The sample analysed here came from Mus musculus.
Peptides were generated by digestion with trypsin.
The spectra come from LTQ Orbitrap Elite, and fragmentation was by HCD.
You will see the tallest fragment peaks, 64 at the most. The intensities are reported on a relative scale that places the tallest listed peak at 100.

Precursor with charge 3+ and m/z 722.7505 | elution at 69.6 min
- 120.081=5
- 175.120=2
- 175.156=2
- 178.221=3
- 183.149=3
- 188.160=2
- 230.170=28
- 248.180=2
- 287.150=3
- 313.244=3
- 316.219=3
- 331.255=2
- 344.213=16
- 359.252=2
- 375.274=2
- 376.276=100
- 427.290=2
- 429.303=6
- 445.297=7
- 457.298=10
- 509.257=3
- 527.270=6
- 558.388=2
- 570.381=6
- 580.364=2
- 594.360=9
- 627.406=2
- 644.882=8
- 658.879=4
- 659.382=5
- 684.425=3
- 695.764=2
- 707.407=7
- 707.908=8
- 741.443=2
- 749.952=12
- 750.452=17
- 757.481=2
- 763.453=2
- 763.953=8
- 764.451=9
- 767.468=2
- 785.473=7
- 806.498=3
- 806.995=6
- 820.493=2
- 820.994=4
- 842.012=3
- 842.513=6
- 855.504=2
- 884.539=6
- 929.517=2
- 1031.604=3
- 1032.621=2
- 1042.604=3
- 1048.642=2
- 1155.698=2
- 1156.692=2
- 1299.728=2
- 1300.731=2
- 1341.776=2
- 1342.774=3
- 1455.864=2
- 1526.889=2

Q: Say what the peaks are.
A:
| m/z | ion |
|---|---|
| 376.28 | y(1) +K(tmt) |
| 527.27 | y(2) +C(triox) |
| 344.21 | b(1) +(tmt)-N |
| 457.30 | b(2) +I |
| 570.38 | b(3) +L |
| 627.41 | b(4) +G |
| 684.43 | b(5) +G |
| 785.47 | b(6) +T |
| 884.54 | b(7) +V |
| 1031.60 | b(8) +F |
| 594.36 | b(9) 2+ +R |
| 658.88 | b(10) 2+ +E |
| 707.41 | b(11) 2+ +P |
| 1526.89 | b(12) +I |
| 763.95 | b(12) 2+ |
| 820.49 | b(13) 2+ +I |
| 359.25 | y(1)-NH3 |
| 509.26 | y(2)-H2O |
| 767.47 | b(6)-H2O |
| 1299.73 | b(10)-NH3 |
| 316.22 | a(1) |
| 429.30 | a(2) |
| 757.48 | a(6) |
| 120.08 | Imm-F |
| 230.17 | tag ion |
| 659.38 | b(10) 2+ isotope |
| 707.91 | b(11) 2+ isotope |
| 764.45 | b(12) 2+ isotope |
| 820.99 | b(13) 2+ isotope |
| 1300.73 | b(10)-NH3 isotope |

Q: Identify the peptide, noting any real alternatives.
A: (tmt)-NILGGTVFREPIIC(triox)K(tmt) (prob. 0.90)

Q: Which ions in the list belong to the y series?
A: y1 and y2.

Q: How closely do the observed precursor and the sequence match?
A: Referenced to the computed m/z of 722.7501, the error is +0.6 ppm.

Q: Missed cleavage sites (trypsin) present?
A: 1: after R9.